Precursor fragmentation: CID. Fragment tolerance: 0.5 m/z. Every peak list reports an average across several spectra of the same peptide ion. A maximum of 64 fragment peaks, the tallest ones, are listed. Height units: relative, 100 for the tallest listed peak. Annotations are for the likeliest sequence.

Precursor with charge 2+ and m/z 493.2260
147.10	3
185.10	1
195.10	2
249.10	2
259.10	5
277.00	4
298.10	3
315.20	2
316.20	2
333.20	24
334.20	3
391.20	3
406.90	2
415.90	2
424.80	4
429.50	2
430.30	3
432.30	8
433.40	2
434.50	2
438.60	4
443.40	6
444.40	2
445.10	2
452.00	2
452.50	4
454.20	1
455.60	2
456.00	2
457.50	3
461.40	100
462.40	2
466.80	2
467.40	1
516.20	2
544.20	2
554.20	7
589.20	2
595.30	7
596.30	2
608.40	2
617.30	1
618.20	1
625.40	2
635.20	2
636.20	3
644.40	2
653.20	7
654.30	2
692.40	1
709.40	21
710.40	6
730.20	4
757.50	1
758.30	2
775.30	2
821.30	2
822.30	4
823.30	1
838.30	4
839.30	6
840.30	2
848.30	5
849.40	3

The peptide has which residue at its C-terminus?
Residue: lysine (K).

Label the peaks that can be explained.
y1 = 147.10 | y2 = 333.20 | y3 = 432.30 | y4 = 595.30 | y5 = 709.40 | y6 = 838.30 | b2 = 277.00 | b3 = 391.20 | b4 = 554.20 | b5 = 653.20 | b6 = 839.30 | b2-H2O = 259.10 | b5-NH3 = 636.20 | b6-NH3 = 822.30 | y3 M+1 = 433.40 | y4 M+1 = 596.30 | b5 M+1 = 654.30 | y5 M+1 = 710.40 | b6-NH3 M+1 = 823.30 | b6 M+1 = 840.30

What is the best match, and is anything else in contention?
- M[Oxidation]ENYVWK	0.99

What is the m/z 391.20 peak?
m/z 391.20 corresponds to b3, i.e. the first 3 residues (MEN), charge 1+.